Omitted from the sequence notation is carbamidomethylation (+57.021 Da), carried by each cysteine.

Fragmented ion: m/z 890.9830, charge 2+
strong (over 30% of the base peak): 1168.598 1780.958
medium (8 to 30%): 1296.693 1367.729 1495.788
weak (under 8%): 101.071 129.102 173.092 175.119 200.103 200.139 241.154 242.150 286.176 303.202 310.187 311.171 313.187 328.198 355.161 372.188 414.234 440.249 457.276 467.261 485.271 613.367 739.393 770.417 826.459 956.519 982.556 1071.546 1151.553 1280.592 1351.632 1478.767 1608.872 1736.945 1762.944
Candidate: TAIQAKPDSVYFVVSR (99%)
Mods: none
Chemical formula: C81H129N21O24
Calculated mass: 1779.9519 Da
Precursor mass error: -0.3 ppm
Cleavages seen: 9 of 15
Residues the ladder does not order: T1-A2, S9-V10, Y11-S15
Fragment matches: {"101.071": "immonium Q", "173.092": "b(2)", "175.119": "y(1)", "200.103": "int QA", "200.139": "int AK", "242.150": "int IQ", "286.176": "b(3)", "313.187": "int AIQ", "328.198": "int QAK", "414.234": "b(4)", "457.276": "a(5)", "467.261": "b(5)-H2O", "485.271": "b(5)", "613.367": "b(6)", "739.393": "y(13)-H2O++", "770.417": "y(6)", "956.519": "y(8)", "1071.546": "y(9)", "1168.598": "y(10)", "1296.693": "y(11)", "1367.729": "y(12)", "1478.767": "y(13)-NH3", "1495.788": "y(13)", "1608.872": "y(14)", "1780.958": "prec"}

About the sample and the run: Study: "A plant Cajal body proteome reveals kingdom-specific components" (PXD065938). The sample analysed here came from Nicotiana benthamiana. Conditions of this sample: material: leaf nuclear fractions and isolated Cajal bodies; extract: fluorescence-activated sorted nuclei and particles, crosslink reversed; method: label-free, Orbitrap Exploris 480, top20 HCD; pooled peak list. Enzymatic digestion was performed using trypsin. The peak lists were processed by MaxQuant, which moves fragments of known charge to their 1+ m/z.